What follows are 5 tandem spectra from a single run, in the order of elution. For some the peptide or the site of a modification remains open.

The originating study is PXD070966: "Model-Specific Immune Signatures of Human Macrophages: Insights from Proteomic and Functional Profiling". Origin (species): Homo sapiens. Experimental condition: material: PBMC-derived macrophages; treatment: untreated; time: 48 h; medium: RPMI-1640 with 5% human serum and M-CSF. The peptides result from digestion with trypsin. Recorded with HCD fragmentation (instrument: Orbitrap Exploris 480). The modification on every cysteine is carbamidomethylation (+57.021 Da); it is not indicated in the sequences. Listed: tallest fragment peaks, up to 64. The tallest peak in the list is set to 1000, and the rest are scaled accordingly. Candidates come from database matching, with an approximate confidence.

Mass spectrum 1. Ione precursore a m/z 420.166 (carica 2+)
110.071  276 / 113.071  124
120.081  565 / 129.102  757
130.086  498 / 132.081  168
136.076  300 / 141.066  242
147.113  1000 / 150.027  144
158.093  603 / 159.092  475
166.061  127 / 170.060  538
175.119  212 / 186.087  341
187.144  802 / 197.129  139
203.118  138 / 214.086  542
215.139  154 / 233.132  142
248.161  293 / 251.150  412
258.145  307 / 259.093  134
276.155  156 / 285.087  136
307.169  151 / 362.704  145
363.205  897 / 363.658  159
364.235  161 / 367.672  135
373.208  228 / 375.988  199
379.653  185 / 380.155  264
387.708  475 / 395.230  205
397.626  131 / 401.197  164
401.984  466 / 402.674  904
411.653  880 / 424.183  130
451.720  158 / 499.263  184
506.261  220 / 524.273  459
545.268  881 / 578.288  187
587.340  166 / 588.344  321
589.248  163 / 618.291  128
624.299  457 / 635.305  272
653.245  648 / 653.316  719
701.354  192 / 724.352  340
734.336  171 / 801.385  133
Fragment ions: no assignments
Peptide candidates: unknown

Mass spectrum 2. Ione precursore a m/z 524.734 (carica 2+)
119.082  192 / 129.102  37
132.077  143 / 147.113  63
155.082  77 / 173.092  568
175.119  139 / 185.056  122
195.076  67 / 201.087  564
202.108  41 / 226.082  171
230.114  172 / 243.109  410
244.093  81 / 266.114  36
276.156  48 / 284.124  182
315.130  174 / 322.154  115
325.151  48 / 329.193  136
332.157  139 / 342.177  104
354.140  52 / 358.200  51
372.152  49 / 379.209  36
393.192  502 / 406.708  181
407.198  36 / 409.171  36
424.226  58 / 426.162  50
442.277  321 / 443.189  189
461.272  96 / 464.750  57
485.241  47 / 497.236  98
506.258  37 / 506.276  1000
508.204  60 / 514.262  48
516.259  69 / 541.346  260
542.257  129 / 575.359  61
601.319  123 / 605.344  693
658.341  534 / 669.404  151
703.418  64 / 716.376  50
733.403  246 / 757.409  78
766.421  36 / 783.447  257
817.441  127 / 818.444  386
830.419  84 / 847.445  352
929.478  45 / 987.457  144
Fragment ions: no assignments
Peptide candidates: unassigned
A peptide near this m/z would explain some peaks: AENQVLAM[+15.9949]R, 2+, precursor 524.27. Ions: 175.119 y1+; 201.087 b2+; 315.130 b3+; 322.154 y2+; 393.192 y3+; 443.189 b4+; 506.276 y4+; 542.257 b5+; 605.344 y5+; 733.403 y6+; 847.445 y7+

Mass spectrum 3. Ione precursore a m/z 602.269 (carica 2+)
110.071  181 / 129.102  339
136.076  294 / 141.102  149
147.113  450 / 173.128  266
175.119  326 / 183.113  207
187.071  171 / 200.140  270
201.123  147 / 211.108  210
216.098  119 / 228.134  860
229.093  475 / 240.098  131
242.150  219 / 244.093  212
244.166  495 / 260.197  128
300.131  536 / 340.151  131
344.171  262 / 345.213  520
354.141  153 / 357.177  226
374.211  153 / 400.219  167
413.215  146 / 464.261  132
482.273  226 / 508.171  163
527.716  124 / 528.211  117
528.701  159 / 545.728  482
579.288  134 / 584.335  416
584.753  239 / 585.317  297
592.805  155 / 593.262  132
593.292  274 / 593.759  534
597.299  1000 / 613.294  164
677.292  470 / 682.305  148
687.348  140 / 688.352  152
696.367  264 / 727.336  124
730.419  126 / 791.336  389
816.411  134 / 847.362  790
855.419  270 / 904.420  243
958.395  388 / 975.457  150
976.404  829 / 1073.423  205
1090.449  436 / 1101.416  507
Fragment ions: no assignments
Peptide candidates: unassigned

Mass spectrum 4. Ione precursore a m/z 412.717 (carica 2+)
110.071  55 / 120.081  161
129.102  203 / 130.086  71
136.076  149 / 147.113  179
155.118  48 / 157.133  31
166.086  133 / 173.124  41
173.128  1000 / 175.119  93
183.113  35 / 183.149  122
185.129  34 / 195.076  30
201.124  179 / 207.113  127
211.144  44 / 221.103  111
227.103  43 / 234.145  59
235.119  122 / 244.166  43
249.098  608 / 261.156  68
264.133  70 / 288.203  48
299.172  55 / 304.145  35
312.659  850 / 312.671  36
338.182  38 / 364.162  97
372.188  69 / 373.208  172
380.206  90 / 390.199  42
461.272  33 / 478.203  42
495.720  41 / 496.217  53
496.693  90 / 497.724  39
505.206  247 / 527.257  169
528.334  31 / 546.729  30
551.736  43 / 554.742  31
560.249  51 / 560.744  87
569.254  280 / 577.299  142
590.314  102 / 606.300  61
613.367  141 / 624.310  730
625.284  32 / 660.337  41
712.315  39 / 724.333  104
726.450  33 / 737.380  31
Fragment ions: no assignments
Peptide candidates: none found

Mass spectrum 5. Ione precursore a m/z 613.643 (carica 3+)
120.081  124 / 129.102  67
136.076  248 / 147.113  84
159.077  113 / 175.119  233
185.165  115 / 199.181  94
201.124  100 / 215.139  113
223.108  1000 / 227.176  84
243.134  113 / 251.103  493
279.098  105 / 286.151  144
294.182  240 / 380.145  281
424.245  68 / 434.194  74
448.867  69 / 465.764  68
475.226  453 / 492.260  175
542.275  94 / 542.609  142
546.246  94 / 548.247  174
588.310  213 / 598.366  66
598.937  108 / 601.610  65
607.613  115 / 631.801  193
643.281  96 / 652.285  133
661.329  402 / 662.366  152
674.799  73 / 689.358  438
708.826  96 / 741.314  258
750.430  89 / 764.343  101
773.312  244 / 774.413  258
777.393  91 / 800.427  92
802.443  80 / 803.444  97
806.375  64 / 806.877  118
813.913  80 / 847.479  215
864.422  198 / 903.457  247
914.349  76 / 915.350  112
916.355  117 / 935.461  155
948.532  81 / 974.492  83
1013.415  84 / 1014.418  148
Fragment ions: no assignments
Peptide candidates: not identified